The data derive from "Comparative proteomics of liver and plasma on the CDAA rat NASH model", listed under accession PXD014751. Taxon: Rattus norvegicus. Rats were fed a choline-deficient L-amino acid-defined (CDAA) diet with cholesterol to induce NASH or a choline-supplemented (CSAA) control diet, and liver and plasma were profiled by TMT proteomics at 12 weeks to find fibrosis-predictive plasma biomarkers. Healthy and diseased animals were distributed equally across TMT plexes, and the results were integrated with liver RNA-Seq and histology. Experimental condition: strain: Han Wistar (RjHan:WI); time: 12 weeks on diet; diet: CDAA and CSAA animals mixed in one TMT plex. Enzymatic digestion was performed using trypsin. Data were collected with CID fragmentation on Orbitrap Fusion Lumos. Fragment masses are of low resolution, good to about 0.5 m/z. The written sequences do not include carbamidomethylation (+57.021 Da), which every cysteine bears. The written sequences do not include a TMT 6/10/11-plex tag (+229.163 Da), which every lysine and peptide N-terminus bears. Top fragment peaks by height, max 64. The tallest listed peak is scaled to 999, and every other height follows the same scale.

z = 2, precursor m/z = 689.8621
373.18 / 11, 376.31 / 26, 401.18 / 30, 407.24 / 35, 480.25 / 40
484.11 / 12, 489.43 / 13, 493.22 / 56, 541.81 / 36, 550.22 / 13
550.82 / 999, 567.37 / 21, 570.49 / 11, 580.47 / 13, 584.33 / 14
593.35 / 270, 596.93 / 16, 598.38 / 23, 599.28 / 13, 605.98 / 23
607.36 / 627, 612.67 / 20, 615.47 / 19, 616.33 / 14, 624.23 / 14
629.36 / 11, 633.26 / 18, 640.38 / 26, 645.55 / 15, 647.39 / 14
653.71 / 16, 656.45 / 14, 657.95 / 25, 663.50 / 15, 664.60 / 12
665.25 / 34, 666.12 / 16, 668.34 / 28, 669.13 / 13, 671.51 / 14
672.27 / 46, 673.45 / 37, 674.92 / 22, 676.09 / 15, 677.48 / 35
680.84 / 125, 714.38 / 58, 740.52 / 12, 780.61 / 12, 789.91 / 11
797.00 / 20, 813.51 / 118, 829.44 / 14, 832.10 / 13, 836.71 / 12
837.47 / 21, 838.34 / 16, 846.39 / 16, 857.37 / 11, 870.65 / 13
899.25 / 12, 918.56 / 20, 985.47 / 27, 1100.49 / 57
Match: LHSFVGDDIF (confidence 99%)
Chemical formula: C62[13C]4H96N13[15N]O18; Calculated monoisotopic mass: 1377.7132 Da; Error: -2.5 ppm; Bonds covered: 7 of 9; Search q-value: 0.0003
Fragment matches: y6 (665.25) | b2 (480.25) | b3 (567.37) | b4 (714.38) | b5 (813.51) | b7 (985.47) | b7^2 (493.22) | b8 (1100.49) | b8^2 (550.82) | b9^2 (607.36) | p-H2O^2 (680.84) | y6 iso1 (666.12)